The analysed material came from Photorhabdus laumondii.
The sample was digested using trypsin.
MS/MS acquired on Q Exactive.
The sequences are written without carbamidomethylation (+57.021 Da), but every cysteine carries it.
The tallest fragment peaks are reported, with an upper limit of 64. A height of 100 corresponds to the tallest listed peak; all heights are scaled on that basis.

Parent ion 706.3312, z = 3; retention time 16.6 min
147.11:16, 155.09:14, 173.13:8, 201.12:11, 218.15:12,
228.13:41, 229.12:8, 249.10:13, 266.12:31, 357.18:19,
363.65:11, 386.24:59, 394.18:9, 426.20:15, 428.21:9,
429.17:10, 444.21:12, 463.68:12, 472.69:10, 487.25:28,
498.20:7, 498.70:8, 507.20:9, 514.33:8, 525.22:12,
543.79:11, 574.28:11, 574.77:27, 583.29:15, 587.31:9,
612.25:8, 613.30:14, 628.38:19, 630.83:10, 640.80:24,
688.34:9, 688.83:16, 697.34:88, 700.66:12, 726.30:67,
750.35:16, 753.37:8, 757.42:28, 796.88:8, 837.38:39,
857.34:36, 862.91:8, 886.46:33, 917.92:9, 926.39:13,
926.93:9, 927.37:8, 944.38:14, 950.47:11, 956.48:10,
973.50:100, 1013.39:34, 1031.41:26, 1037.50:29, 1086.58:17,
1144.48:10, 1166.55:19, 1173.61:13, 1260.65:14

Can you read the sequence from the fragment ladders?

The neutral mass is 2115.972 Da for the 3+ precursor at m/z 706.3312.

y series | from C-terminus | start H2O + H+ (19.018):
y1 147.11: +128.09 = K
y2 218.15: +71.04 = A
y4 386.24: +168.09 = a gap that fits A + P (order open)
y5 514.33: +128.09 = K
y6 628.38: +114.05 = N
y7 757.42: +129.04 = E
y8 886.46: +129.04 = E
y9 973.50: +87.04 = S
y10 1086.58: +113.08 = L/I
y11 1173.61: +87.03 = S
y12 1260.65: +87.04 = S
Interval from the last y ion to the full peptide (MH+): 856.33 = a gap of unknown composition

b-ion ladder, read starting at the N-terminus, from a single proton (1.007):
b2 266.12: +265.11 = a gap that fits H + Q (order open)
b3 394.18: +128.06 = Q
b4 525.22: +131.04 = M
b5 612.25: +87.03 = S
b ion 726.30: +114.05 = perhaps N, or G + G
b ion 857.34: +131.04 = M
b ion 944.38: +87.04 = S
b ion 1031.41: +87.03 = S
b ion 1144.48: +113.07 = L/I

Partial sequence: <gap 265.11>QMS<gap 114.05>MSSLSEENK<gap 168.09>AK. Leu and Ile weigh the same, so both are written L.

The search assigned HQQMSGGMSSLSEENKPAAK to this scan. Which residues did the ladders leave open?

265.11 = HQ (calculated 265.117)
114.05 = GG (calculated 114.043)
168.09 = PA (calculated 168.090)
Its calculated mass is 2115.968 Da, and the precursor gives 2115.972.

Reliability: 0.99
Peaks accounted for:
| m/z | ion |
|---|---|
| 147.11 | y1 |
| 201.12 | y2-17 |
| 218.15 | y2 |
| 249.10 | b2-17 |
| 266.12 | b2 |
| 363.65 | b7^2+ |
| 386.24 | y4 |
| 394.18 | b3 |
| 429.17 | b8^2+ |
| 463.68 | b9-18^2+ |
| 472.69 | b9^2+ |
| 487.25 | y9^2+ |
| 514.33 | y5 |
| 525.22 | b4 |
| 543.79 | y10^2+ |
| 587.31 | y11^2+ |
| 612.25 | b5 |
| 628.38 | y6 |
| 630.83 | y12^2+ |
| 700.66 | prec-17^3+ |
| 726.30 | b7 |
| 753.37 | y15^2+ |
| 757.42 | y7 |
| 796.88 | y16^2+ |
| 857.34 | b8 |
| 886.46 | y8 |
| 917.92 | y18-17^2+ |
| 944.38 | b9 |
| 956.48 | y9-17 |
| 973.50 | y9 |
| 1013.39 | b10-18 |
| 1031.41 | b10 |
| 1086.58 | y10 |
| 1144.48 | b11 |
| 1173.61 | y11 |
| 1260.65 | y12 |